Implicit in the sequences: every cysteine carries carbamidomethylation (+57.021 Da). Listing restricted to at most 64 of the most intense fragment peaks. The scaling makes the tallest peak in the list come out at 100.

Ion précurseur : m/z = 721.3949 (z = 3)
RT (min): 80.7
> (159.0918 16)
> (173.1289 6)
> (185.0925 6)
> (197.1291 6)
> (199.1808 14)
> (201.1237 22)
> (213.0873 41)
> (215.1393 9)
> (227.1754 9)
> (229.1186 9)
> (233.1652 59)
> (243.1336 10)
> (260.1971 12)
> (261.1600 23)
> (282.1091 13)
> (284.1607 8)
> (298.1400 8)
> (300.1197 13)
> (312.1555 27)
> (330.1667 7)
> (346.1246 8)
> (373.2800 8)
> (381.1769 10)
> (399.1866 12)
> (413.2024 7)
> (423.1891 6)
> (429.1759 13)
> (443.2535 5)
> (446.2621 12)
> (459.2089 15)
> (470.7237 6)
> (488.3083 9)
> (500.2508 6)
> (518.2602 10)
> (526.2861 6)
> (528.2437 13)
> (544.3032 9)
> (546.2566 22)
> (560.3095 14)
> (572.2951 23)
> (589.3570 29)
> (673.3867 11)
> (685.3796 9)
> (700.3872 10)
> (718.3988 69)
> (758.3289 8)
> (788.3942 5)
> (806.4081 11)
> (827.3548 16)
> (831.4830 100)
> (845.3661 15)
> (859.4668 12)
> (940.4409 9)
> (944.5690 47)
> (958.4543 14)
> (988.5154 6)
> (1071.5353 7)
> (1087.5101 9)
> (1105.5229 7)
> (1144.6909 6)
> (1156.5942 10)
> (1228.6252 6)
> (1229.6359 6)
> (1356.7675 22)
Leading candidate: FLPDVSFPDSLLLETDLIK
Estimated probability: 0.99
Calculated monoisotopic mass: 2161.1558 Da | Error: +3.2 ppm | Share of listed intensity explained: 70% | Bond coverage: 11 of 18 | Protein match: Glycerol-3-phosphate dehydrogenase [NAD(P)+] (gpsA, Q7MY54) | Protein positions: 52-70 | Observed mass: 2161.163 Da
Peak labels:
- y2, 260.20
- y3, 373.28
- y4, 488.31
- y5, 589.36
- y6, 718.40
- y7, 831.48
- y8, 944.57
- y10, 1144.69
- y12, 1356.77
- b2, 261.16
- b7, 806.41
- b10, 1105.52
- y6-H2O, 700.39
- b7-H2O, 788.39
- b10-H2O, 1087.51
- a2, 233.17
- int SL-CO, 173.13
- int PD-CO, 185.09
- int LL-CO, 199.18
- int SL, 201.12
- int PD, 213.09
- int LE-CO, 215.14
- int LL, 227.18
- int DL, 229.12
- int LE, 243.13
- int PDS-H2O, 282.11
- int PDS, 300.12
- int PDV, 312.16
- int TDL, 330.17
- int ETD, 346.12
- int PDVS, 399.19
- int PDSL, 413.20
- int TDLI, 443.25
- int LETD, 459.21
- int PDSLL, 526.29
- int PDVSF, 546.26

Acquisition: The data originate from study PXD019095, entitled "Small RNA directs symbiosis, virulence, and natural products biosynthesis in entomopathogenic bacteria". Derived from Photorhabdus laumondii. The sample was digested using trypsin. The experiment used Q Exactive as its mass spectrometer.